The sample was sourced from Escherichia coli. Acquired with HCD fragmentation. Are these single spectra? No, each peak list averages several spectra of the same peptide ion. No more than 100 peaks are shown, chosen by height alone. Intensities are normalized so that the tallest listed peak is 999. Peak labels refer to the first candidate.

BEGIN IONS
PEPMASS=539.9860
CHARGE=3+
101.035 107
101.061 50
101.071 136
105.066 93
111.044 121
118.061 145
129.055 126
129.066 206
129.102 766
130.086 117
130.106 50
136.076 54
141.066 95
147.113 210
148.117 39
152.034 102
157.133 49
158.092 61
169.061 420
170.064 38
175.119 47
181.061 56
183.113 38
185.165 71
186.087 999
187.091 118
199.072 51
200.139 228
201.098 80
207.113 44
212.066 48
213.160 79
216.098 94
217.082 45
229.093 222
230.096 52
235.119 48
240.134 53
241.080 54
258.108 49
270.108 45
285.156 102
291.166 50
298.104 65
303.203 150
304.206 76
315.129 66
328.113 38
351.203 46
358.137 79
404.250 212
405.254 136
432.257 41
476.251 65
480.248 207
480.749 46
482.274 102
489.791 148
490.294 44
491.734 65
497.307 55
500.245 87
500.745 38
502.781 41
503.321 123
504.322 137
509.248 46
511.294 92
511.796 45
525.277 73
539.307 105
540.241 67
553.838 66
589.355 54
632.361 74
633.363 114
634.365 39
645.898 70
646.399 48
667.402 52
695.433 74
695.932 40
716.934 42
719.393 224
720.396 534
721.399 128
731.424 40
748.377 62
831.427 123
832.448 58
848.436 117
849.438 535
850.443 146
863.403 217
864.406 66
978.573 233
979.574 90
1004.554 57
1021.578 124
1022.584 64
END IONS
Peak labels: immonium Q at 101.071, y1-H2O+ at 129.102, y1-NH3+ at 130.086, y1-H2O+ isotope at 130.106, y1+ at 147.113, y1+ isotope at 148.117, a2+ at 158.092, b2-NH3+ at 169.061, b2-NH3+ isotope at 170.064, b2+ at 186.087, b2+ isotope at 187.091, b3+ at 285.156, y4+ at 482.274, y9-NH3++ at 502.781, y9++ at 511.294, y9++ isotope at 511.796, y12++ at 667.402, y13++ at 716.934, y9-NH3+ at 1004.554, y9+ at 1021.578, y9+ isotope at 1022.584
Putative peptide: GQVLAKPGTIK(+43.01)PHTK
Reliability: 75%
Also possible: GQVLAK(+43.01)PGTIKPHTK - 15%; (+43.01)-GQVLAKPGTIKPHTK - 5%
These differ only in where the modification sits.